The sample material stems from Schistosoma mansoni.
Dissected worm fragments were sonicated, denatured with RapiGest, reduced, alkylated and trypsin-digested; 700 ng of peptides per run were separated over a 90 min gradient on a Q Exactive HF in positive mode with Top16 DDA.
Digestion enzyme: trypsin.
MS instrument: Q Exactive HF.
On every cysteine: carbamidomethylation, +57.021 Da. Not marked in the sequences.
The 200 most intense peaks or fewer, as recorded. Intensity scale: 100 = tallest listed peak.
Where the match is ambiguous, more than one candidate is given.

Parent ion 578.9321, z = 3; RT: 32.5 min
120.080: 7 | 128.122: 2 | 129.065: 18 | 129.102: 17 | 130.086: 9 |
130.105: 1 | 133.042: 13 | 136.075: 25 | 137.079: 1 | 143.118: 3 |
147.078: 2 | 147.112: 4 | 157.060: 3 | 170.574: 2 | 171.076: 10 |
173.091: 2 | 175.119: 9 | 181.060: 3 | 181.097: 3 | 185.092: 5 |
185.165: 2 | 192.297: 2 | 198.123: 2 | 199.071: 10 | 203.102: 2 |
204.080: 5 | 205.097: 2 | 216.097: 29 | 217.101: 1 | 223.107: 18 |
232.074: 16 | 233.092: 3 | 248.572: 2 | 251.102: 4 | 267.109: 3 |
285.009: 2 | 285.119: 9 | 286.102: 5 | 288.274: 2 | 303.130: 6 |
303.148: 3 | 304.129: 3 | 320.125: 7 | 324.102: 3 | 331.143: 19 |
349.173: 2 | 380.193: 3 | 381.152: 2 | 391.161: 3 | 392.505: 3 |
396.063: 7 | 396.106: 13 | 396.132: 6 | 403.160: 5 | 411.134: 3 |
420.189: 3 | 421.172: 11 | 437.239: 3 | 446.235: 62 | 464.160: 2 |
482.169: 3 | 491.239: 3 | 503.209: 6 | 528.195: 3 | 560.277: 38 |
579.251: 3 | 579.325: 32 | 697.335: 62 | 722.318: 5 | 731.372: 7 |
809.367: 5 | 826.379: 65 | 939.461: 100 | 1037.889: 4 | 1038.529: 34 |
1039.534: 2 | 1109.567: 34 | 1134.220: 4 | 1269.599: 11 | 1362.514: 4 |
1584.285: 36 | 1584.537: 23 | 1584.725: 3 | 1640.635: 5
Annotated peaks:
- 175.12: y1 +R
- 446.24: y4 +PSS
- 560.28: y5 +N
- 697.34: y6 +H
- 349.17: y6^2
- 826.38: y7 +E
- 939.46: y8 +I
- 1038.53: y9 +V
- 1109.57: y10 +A
- 1269.60: y11 +C
- 216.10: b2 +TN
- 303.13: b3 +S
- 199.07: b2-NH3
- 285.12: b3-H2O
- 286.10: b3-NH3
- 185.09: int PS
- 204.08: int CA-CO
- 223.11: int SY-CO
- 232.07: int CA
- 233.09: int SY-H2O
- 251.10: int SY
- 267.11: int EH
- 324.10: int YC
- 331.14: int CAV
- 380.19: int IEH
- 381.15: int EHN
- 411.13: int SYC
- 482.17: int SYCA
- 133.04: imm C(cam)
- 136.08: imm Y
- 137.08: imm Y 13C
- 217.10: b2 13C
- 1039.53: y9 13C
Rank 1: TNSYCAVIEHNPSSR 0.99
Elemental formula: C71H111N23O26S | Theoretical neutral mass: 1733.7791 Da | Error: -2.7 ppm | Bonds covered: 11 of 14 | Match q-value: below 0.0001 | Precursor neutral mass: 1733.774 Da | Residues whose order the peaks leave open: T1-N2, P12-S14